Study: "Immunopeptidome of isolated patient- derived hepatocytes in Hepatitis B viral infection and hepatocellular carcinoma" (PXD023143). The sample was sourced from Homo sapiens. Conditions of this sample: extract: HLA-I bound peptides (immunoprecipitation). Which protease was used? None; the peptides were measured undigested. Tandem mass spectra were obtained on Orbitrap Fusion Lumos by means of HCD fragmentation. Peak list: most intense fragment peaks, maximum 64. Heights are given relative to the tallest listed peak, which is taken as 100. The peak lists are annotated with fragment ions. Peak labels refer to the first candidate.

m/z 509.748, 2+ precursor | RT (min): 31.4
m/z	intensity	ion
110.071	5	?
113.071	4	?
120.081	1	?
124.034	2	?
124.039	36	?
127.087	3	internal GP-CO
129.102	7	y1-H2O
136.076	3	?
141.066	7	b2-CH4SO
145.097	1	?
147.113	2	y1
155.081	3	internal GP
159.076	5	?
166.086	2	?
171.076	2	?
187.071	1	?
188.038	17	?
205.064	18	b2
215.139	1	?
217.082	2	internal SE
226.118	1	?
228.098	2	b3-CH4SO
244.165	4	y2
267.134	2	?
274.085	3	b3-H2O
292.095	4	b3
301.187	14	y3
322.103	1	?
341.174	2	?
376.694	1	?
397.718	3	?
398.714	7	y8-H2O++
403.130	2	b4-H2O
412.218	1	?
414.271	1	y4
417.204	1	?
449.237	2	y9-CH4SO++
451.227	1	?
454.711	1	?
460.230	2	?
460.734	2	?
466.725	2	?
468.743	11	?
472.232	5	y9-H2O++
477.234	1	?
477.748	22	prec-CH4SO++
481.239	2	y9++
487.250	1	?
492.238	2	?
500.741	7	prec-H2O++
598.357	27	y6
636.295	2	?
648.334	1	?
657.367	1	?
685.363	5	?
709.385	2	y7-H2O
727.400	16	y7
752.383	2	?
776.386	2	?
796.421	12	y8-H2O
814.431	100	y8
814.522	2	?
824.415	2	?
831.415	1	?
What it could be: {"GM[+15.9949]SESPIGPK": 0.99}
PTMs: oxidation on M2
Theoretical neutral mass: 1017.4801 Da
Bonds covered: 8 of 9
Source protein: Tensin-3 (TNS3, Q68CZ2)